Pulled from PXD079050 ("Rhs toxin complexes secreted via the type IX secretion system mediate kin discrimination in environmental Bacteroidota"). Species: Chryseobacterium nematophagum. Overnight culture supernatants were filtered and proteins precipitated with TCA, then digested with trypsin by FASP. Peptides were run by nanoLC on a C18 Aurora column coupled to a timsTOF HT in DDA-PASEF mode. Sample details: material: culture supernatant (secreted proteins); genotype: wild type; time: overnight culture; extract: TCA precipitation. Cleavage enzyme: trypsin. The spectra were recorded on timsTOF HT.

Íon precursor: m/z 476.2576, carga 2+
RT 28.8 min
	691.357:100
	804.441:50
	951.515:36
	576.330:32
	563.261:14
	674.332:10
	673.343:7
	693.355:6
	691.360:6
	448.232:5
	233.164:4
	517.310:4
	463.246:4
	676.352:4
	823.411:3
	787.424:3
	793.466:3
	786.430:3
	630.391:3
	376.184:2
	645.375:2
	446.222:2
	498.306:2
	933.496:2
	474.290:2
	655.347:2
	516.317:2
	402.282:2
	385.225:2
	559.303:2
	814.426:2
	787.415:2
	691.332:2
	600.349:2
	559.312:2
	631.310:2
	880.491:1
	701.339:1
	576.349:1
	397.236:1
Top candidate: FLDIRC[+57.0215]K - 0.99
Modified residues: carbamidomethylation on C6
Calculated mass: 950.5008 Da
Precursor error: -0.1 ppm
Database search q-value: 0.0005
Measured neutral mass: 950.501 Da
Peak identities:
y3+ 463.25
y4+ 576.33
y5+ 691.36
y6+ 804.44
b3+ 376.18
b5+ 645.38
y3-NH3+ 446.22
y4-NH3+ 559.30
y5-H2O+ 673.34
y5-NH3+ 674.33
y6-H2O+ 786.43
y6-NH3+ 787.42
a2+ 233.16
parent+ 951.52
internal LDIR 498.31